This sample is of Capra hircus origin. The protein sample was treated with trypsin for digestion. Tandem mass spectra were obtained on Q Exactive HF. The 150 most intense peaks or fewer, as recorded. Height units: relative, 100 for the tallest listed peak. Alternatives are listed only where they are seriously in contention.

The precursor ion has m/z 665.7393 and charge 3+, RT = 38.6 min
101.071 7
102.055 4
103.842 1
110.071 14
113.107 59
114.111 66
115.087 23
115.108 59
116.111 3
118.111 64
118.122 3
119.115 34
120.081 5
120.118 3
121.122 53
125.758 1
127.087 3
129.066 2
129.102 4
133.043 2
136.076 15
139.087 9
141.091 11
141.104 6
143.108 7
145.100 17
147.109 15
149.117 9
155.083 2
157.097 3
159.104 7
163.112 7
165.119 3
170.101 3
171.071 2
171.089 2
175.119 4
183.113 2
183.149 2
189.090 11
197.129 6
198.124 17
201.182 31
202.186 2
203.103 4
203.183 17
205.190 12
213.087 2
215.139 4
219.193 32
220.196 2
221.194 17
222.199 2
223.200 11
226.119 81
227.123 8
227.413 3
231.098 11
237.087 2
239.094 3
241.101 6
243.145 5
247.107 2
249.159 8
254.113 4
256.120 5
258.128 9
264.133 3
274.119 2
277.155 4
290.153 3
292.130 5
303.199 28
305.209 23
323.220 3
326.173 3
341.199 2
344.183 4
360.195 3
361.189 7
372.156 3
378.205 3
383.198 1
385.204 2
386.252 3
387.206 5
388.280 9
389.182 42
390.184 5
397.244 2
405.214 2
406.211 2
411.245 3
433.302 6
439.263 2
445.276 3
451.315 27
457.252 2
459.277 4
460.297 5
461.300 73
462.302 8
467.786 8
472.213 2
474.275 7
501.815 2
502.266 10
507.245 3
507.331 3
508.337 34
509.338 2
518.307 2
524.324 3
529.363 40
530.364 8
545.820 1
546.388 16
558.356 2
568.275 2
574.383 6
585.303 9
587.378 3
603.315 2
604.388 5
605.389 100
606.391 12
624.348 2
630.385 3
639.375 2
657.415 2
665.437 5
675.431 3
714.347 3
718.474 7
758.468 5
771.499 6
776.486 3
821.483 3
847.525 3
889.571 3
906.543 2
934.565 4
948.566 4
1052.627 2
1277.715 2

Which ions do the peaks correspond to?
451.315 y1 +K(+304.21)
508.337 y2 +G
605.389 y3 +P
303.199 y3++
718.474 y4 +I
847.525 y5 +E
948.566 y6 +T
546.388 b2 +LK(+304.21)
771.499 b4 +PQ
386.252 b4++
934.565 b5 +Y
467.786 b5++
524.324 b6++ +L
1277.715 b8 +TE
639.375 b8++
433.302 y1-H2O
587.378 y3-H2O
529.363 b2-NH3
459.277 b5-NH3++
389.182 internal PQY
405.214 internal QYL
502.266 internal PQYL
507.245 internal YLTE
603.315 internal PQYLT
821.483 internal K(+304.21)PQY
101.071 Imm-Q
102.055 Imm-E
136.076 Imm-Y
305.209 whole tag
113.107 reporter
114.111 reporter
115.108 reporter
116.111 reporter
118.111 reporter
118.122 reporter
119.115 reporter
120.118 reporter
121.122 reporter
390.184 internal PQY 13C
509.338 y2 13C
530.364 b2-NH3 13C
606.391 y3 13C

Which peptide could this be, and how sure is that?
LK(+304.21)PQYLTEIPGK(+304.21)
Confidence in the match: 0.99
Not ruled out: none

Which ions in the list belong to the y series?
y1, y2, y3, y4, y5 and y6.

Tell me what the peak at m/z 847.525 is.
The peak at m/z 847.525 is y5: the last 5 residues (EIPGK), charge 1+.